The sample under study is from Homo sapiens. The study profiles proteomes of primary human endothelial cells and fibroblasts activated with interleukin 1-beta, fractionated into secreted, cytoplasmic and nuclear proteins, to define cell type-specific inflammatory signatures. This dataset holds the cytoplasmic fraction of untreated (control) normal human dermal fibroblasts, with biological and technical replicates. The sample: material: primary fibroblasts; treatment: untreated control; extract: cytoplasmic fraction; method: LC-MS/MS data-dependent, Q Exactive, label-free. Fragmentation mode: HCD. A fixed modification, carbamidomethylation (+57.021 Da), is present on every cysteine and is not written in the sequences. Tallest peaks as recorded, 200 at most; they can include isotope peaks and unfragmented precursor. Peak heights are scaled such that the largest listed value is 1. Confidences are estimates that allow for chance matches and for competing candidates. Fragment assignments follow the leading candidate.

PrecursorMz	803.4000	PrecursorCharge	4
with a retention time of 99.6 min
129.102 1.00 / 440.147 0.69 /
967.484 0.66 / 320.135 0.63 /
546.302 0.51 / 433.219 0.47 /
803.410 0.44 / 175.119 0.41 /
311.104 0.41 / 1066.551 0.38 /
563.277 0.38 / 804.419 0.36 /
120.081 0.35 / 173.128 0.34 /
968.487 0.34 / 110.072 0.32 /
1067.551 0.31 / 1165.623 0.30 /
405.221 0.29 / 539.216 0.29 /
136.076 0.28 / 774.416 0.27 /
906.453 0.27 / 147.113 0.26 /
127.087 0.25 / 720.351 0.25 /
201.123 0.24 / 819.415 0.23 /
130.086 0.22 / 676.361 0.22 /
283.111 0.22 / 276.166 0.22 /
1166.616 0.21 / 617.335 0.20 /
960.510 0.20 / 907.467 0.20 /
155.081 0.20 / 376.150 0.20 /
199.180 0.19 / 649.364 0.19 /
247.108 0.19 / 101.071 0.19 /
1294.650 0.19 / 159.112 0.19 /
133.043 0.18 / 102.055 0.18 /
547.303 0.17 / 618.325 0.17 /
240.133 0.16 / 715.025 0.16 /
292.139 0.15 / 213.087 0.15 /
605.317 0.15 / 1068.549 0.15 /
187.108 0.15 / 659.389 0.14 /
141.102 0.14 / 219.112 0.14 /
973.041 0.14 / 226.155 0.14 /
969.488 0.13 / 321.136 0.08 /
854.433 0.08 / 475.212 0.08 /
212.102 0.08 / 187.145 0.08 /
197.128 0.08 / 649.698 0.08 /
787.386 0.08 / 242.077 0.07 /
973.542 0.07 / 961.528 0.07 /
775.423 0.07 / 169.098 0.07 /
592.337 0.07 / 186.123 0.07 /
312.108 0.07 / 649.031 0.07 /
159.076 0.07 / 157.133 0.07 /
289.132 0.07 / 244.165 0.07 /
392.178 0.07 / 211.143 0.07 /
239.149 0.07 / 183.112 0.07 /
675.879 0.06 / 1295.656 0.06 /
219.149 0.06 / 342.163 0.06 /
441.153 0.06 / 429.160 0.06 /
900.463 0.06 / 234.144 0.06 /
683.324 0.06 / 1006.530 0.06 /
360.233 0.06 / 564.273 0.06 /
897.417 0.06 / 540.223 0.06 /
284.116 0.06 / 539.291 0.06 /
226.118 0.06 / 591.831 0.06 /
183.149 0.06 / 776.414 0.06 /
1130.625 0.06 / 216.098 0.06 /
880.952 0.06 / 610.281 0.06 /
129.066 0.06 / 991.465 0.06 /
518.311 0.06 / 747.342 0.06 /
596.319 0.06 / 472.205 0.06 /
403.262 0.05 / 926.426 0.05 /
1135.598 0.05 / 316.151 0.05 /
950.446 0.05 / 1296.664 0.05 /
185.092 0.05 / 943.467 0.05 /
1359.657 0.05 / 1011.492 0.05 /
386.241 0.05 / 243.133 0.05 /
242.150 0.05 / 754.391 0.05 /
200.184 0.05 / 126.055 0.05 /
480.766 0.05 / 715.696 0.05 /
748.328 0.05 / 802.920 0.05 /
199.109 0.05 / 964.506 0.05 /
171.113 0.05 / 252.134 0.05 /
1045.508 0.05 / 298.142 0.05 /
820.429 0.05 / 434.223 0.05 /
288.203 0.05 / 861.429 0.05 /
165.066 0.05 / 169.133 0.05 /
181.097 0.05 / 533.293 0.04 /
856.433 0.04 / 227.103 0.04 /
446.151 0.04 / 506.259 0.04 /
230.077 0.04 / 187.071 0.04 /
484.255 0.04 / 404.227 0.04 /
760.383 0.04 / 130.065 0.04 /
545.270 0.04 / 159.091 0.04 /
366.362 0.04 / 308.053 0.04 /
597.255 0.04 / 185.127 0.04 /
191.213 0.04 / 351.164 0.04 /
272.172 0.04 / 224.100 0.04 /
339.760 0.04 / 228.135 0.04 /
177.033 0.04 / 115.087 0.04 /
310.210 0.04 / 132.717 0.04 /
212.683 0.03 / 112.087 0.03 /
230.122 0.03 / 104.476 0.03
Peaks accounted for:
mz,ion
175.119,y(1)
276.166,y(2)
506.259,y(4)
563.277,y(5)
676.361,y(6)
967.484,y(8)
1066.551,y(9)
1165.623,y(10)
1294.650,y(11)
545.270,y(5)-18
787.386,y(7)-17
185.092,b(3)-18^2+
102.055,a(1)
101.071,imm. Q
112.087,imm. R-17
136.076,imm. Y
968.487,y(8) iso1
969.488,y(8) iso2
1067.551,y(9) iso1
1068.549,y(9) iso2
1295.656,y(11) iso1
1296.664,y(11) iso2
ID: EEKTKTKYTGNPTKM[Oxidation]YEVVYQIGTETR
Posterior probability: 90%
Other contenders: none
Precursor error: -6.4 ppm
Matched intensity: 20%
Backbone bonds with an ion: 9 of 26
Protein's organism: Homo sapiens
Neutral mass: 3209.571 Da
Stretches of unproven order: E1-Y16, Y20-Q21, T24-E25